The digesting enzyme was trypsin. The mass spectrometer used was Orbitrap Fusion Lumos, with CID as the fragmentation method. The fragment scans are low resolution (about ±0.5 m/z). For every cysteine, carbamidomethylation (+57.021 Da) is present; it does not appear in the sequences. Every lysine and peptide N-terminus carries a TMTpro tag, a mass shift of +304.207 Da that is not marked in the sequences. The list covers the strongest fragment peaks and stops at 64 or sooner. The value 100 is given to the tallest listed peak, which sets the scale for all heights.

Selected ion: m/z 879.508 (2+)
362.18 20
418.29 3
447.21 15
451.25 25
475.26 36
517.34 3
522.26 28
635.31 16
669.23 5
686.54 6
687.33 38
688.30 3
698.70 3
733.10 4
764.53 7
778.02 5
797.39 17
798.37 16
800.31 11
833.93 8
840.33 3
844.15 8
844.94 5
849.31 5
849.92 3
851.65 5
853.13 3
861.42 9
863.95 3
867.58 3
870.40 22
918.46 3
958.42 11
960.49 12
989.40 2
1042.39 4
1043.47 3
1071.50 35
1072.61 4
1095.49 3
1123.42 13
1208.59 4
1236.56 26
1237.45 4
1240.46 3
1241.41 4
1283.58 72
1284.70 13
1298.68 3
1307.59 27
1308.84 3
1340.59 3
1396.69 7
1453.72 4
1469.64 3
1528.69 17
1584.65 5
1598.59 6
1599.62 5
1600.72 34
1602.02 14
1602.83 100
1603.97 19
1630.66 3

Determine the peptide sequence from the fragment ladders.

Precursor record: m/z 879.508 | charge 2+ | neutral mass 1757.001 Da.

We read the y series from the C-terminus, starting from water plus a proton (19.018):
y1 451.25: +432.23 = K(+304.21)
y2 522.26: +71.01 = A
y3 635.31: +113.05 = L/I
y4 798.37: +163.06 = Y
y5 958.42: +160.05 = C(+57.02)
y6 1071.50: +113.08 = L/I
y8 1283.58: +212.08 = a gap (could be D + P, or L/I + V, in either order)
y9 1396.69: +113.11 = L/I
MH+ - last y ion: 361.32 = G with the terminal +304.21

b series, read from the N-terminus, beginning at a proton (1.007):
b1 362.18: +361.17 = G with the terminal +304.21
b2 475.26: +113.08 = L/I
b4 687.33: +212.07 = a gap (could be D + P, or L/I + V, in either order)
b5 800.31: +112.98 = L/I
b6 960.49: +160.18 = C(+57.02)
b7 1123.42: +162.93 = Y
b8 1236.56: +113.14 = L/I
b9 1307.59: +71.03 = A
Last b ion to MH+ minus water: 432.41 = K(+304.21)

That gives GL[212.07]LCYLAK; these steps do not settle the rest. Leu and Ile weigh the same, so both are written L.

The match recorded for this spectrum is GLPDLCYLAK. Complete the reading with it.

- PD: calculated 212.080, observed 212.07
The whole peptide comes to 1757.004 Da, against 1757.001 measured.

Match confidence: 0.99
Explained peaks:
1283.58  y8
687.33  b4
475.26  b2
1071.50  y6
522.26  y2
1307.59  b9
1236.56  b8
451.25  y1
870.40  prec-H2O++
362.18  b1
798.37  y4
635.31  y3
447.21  a2
1284.70  y8 isotope
1123.42  b7
960.49  b6
800.31  b5
958.42  y5
1396.69  y9
669.23  b4-H2O
1072.61  y6 isotope
1208.59  a8
1237.45  b8 isotope
698.70  y9++
688.30  b4 isotope
1095.49  a7